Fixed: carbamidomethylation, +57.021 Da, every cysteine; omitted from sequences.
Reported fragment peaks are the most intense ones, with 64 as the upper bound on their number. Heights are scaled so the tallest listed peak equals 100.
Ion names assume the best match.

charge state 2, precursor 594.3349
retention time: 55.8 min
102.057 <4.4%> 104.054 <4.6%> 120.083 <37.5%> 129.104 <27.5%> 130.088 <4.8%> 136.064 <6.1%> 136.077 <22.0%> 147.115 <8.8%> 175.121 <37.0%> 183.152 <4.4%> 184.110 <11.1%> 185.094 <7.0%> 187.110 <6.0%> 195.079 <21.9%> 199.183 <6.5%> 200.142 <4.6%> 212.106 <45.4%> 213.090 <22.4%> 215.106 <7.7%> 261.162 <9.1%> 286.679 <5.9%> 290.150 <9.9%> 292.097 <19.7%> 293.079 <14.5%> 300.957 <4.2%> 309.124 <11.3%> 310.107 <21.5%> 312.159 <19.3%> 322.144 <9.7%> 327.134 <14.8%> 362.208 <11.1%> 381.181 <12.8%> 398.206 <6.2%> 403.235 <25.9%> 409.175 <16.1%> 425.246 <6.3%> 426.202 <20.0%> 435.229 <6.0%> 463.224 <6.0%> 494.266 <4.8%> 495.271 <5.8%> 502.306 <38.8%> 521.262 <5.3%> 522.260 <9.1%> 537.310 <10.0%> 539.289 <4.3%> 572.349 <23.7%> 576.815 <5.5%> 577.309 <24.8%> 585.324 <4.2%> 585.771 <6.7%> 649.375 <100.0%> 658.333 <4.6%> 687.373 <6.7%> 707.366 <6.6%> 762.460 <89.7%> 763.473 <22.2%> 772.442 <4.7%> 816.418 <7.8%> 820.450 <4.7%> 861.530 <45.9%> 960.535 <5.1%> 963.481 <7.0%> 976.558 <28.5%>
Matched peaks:
175.121	y1
290.150	y2
403.235	y3
502.306	y4
649.375	y5
762.460	y6
861.530	y7
976.558	y8
537.310	y9++
212.106	b2
327.134	b3
426.202	b4
539.289	b5
195.079	b2-NH3
309.124	b3-H2O
310.107	b3-NH3
409.175	b4-NH3
522.260	b5-NH3
184.110	a2
398.206	a4
585.324	parent-H2O++
185.094	int. PD-CO
187.110	int. DV-CO
213.090	int. PD
215.106	int. DV
312.159	int. PDV
425.246	int. PDVL
120.083	immonium F
Assignment: NPDVLFVIDR
Conf.: 0.99
Mass error: +17.4 ppm
Share of listed intensity explained: 67%
Cleavages seen: 9 of 9
Order not shown by the fragments: none
Likely interfering peptide: TKFGLCLFEDPITNK, 3+, precursor 594.98. Ions: y1 147.115, y2 261.162, y3 362.208, y5 572.349, y6 687.373, b6 707.366, y7 816.418, b7 820.450

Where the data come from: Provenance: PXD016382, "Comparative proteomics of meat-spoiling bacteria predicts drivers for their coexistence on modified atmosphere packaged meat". Recorded for this sample: material: bacterial cells; medium: meat simulation medium; time: exponential growth phase. Proteins were proteolysed with trypsin. Fragmentation was carried out by HCD, with Q Exactive HF-X as the instrument.